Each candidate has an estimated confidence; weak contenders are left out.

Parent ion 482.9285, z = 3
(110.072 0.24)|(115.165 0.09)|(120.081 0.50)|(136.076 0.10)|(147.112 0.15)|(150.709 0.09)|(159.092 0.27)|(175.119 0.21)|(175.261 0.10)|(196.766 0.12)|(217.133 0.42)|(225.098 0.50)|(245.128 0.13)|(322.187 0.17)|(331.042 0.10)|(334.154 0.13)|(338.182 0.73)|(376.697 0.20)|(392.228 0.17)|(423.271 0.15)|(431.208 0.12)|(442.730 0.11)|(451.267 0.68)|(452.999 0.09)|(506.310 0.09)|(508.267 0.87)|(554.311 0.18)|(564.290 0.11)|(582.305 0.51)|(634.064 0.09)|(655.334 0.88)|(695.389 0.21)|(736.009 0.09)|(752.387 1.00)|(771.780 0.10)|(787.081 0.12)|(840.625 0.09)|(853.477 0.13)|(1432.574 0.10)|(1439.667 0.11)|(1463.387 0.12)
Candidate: SHLLMLPFWFR
Chance of being right: 99%
Precursor mass error: -0.4 ppm | Share of listed intensity explained: 79% | Bond coverage: 9 of 10 | Source protein: Acyltransferase (mogat3a, A0A8P4KJZ7) | Organism: Dicentrarchus labrax
Explained peaks:
(110.072 0.24) [imm(H)]|(115.165 0.09) [?]|(120.081 0.50) [imm(F)]|(136.076 0.10) [?]|(147.112 0.15) [?]|(150.709 0.09) [?]|(159.092 0.27) [imm(W)]|(175.119 0.21) [y1]|(175.261 0.10) [?]|(196.766 0.12) [?]|(217.133 0.42) [b4-H2O^2+]|(225.098 0.50) [b2]|(245.128 0.13) [int PF]|(322.187 0.17) [y2]|(331.042 0.10) [?]|(334.154 0.13) [int FW]|(338.182 0.73) [b3]|(376.697 0.20) [y5^2+]|(392.228 0.17) [?]|(423.271 0.15) [a4]|(431.208 0.12) [int PFW]|(442.730 0.11) [?]|(451.267 0.68) [b4]|(452.999 0.09) [?]|(506.310 0.09) [?]|(508.267 0.87) [y3]|(554.311 0.18) [a5]|(564.290 0.11) [b5-H2O]|(582.305 0.51) [b5]|(634.064 0.09) [?]|(655.334 0.88) [y4]|(695.389 0.21) [b6]|(736.009 0.09) [?]|(752.387 1.00) [y5]|(771.780 0.10) [?]|(787.081 0.12) [?]|(840.625 0.09) [?]|(853.477 0.13) [?]|(1432.574 0.10) [?]|(1439.667 0.11) [?]|(1463.387 0.12) [?]

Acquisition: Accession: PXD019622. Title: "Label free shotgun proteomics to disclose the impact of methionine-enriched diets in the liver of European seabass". The sample analysed here came from Dicentrarchus labrax. Sample conditions: material: liver; time: 85 days of feeding. For digestion, trypsin was used. Measurements were performed with Q Exactive as the instrument.